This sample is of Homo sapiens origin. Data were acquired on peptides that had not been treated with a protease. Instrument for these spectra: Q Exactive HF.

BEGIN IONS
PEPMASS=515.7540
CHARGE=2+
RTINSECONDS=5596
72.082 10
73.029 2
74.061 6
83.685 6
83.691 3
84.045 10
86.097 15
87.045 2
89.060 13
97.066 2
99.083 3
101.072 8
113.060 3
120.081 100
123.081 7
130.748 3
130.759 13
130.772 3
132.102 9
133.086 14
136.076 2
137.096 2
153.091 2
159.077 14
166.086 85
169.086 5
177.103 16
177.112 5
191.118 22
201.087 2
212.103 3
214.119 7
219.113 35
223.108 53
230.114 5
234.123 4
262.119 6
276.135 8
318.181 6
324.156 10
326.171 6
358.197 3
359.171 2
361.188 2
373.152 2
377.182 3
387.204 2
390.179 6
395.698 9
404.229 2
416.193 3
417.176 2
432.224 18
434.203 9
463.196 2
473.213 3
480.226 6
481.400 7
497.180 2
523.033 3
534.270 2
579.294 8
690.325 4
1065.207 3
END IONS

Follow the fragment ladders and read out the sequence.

With a charge of 2+, the precursor at m/z 515.7540 amounts to 1029.493 Da as a neutral molecule.

Series: y; read from: C-terminus; start: water plus a proton (19.018):
y1 166.086: +147.068 = F
y2 223.108: +57.022 = G
y3 324.156: +101.048 = T
Taking the last y ion from MH+ leaves 706.34 = residues not identified by this step

b-ion ladder, read starting at the N-terminus, from a single proton (1.007):
b2 219.113: +218.106 = a mass that would fit A + F
b3 318.181: +99.068 = V
b4 432.224: +114.043 = N
b5 579.294: +147.070 = F

The complement of y 324.156 lies 128.06 from b 579.294: Q

That gives {218.106}VNFQTGF; these steps do not settle the rest.

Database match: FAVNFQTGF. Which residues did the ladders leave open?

- FA: calculated 218.106, observed 218.106
Whole peptide: calculated 1029.492 Da, measured 1029.493.

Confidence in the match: 99%
Fragment matches: imm V at 72.082, imm T at 74.061, imm Q-NH3 at 84.045, imm Q at 101.072, imm F at 120.081, internal TG at 159.077, y1 at 166.086, a2 at 191.118, internal QT-H2O at 212.103, internal VN at 214.119, b2 at 219.113, y2 at 223.108, internal QT at 230.114, internal NF-CO at 234.123, internal NF at 262.119, internal FQ at 276.135, b3 at 318.181, y3 at 324.156, internal FQT-H2O at 359.171, internal VNF at 361.188, internal FQT at 377.182, internal NFQ at 390.179, a4 at 404.229, b4 at 432.224, y4-H2O at 434.203, b5 at 579.294, b6-NH3 at 690.325